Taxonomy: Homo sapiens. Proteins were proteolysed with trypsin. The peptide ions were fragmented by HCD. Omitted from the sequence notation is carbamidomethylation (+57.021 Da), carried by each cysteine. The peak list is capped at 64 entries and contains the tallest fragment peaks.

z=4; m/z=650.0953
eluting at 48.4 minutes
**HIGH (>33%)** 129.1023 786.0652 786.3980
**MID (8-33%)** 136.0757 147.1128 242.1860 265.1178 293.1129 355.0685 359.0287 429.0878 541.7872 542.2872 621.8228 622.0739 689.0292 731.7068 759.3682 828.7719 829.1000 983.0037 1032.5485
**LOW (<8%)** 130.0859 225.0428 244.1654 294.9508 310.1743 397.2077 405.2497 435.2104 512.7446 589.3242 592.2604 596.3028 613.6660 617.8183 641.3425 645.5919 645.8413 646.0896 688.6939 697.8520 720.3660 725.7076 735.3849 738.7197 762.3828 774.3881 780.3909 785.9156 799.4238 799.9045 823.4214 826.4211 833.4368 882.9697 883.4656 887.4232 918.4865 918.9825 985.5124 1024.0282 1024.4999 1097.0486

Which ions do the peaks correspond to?
786.3980 → y19+++ iso1
129.1023 → y1-H2O
786.0652 → y19+++
136.0757 → immonium Y
689.0292 → y17+++ iso1
829.1000 → y20+++ iso1
242.1860 → b2
731.7068 → y18+++
622.0739 → y20++++ iso1
759.3682 → y6
1032.5485 → y17++
983.0037 → y16++
147.1128 → y1
828.7719 → y20+++
621.8228 → y20++++
596.3028 → y5
918.9825 → y15++ iso1
688.6939 → y17+++
826.4211 → y13++
512.7446 → y8++
887.4232 → y7
762.3828 → y12++
1024.4999 → y8
918.4865 → y15++
646.0896 → precursor-NH3++++ iso1
397.2077 → y3
435.2104 → y7-H2O++
645.8413 → precursor-NH3++++
833.4368 → b7
882.9697 → y14++
130.0859 → y1-NH3
405.2497 → b3
310.1743 → y2
697.8520 → y11++
613.6660 → b15+++
645.5919 → precursor-H2O++++
1024.0282 → y17-NH3++
1097.0486 → y18++

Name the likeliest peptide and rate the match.
LKYEVEALKEKLEHQYAQSYK (confidence 99%)